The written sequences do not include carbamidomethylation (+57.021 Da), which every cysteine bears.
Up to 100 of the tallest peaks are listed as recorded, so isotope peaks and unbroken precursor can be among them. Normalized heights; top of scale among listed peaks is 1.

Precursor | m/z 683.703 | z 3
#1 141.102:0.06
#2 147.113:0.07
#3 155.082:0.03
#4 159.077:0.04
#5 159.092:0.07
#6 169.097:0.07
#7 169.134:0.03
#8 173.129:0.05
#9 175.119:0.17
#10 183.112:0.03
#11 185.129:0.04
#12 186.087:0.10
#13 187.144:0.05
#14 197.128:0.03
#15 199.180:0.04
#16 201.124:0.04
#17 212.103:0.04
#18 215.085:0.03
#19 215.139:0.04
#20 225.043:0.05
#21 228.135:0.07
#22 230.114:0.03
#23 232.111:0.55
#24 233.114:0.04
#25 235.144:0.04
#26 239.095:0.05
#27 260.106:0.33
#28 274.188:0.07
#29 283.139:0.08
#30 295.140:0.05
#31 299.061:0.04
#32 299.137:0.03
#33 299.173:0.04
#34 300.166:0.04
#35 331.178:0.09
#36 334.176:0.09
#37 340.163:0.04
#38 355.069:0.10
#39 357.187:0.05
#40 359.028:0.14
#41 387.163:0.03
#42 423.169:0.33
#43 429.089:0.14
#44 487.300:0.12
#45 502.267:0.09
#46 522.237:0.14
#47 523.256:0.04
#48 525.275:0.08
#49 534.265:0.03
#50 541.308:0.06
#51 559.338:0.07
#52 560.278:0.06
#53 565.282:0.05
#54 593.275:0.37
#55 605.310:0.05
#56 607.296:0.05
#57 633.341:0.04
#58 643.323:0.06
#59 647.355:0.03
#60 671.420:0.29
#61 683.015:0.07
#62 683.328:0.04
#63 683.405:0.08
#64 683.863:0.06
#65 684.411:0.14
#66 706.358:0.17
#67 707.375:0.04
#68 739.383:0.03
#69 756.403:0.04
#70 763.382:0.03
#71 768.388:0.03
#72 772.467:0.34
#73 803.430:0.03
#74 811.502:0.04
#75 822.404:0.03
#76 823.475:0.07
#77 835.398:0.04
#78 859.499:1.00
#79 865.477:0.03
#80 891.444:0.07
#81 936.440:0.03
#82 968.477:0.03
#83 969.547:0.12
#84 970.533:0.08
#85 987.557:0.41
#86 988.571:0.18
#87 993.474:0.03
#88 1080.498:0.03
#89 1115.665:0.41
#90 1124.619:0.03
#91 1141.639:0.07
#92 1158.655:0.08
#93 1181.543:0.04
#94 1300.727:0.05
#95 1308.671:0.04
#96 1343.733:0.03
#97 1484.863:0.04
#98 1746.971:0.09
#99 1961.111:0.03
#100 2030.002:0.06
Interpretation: CVYVAIGQK(+43.01)QSTIANVVR (good, 90%)
Formula: C88H149N27O27S
Explained intensity: 60%
Bonds covered: 14 of 17
Source protein: ATP synthase subunit alpha (atpA, Q9HT18)
Location: 194-211
Measured neutral mass: 2048.087 Da
Ion assignments:
* 175.119 = y1
* 185.129 = int. AI
* 186.087 = int. GQ
* 187.144 = int. TI-CO
* 197.128 = int. TI-H2O
* 215.139 = int. TI
* 232.111 = a2
* 233.114 = a2 M+1
* 260.106 = b2
* 274.188 = y2
* 299.173 = int. IGQ
* 300.166 = int. QK(+43.01)
* 334.176 = int. YVA
* 357.187 = int. GQK(+43.01)
* 423.169 = b3
* 487.300 = y4
* 522.237 = b4
* 523.256 = b9-NH3++
* 541.308 = y5-NH3
* 565.282 = a5
* 593.275 = b5
* 671.420 = y6
* 706.358 = b6
* 763.382 = b7
* 772.467 = y7
* 859.499 = y8
* 891.444 = b8
* 969.547 = y9-H2O
* 970.533 = y9-NH3
* 987.557 = y9
* 988.571 = y9 M+1
* 1141.639 = y10-NH3
* 1158.655 = y10
* 1343.733 = y12

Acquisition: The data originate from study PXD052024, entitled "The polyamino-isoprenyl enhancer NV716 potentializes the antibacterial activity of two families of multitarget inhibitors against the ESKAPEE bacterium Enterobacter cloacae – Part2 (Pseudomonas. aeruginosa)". The sample originates from Pseudomonas aeruginosa BWHPSA046. Sample conditions: strain: PAO1; material: total cell lysate; extract: streptavidin enrichment of desthiobiotin-clicked proteins. Digestion protease: trypsin. Analysis was carried out on Q Exactive Plus. Processing: isotope clusters collapsed and converted to charge 1; other peaks left as measured.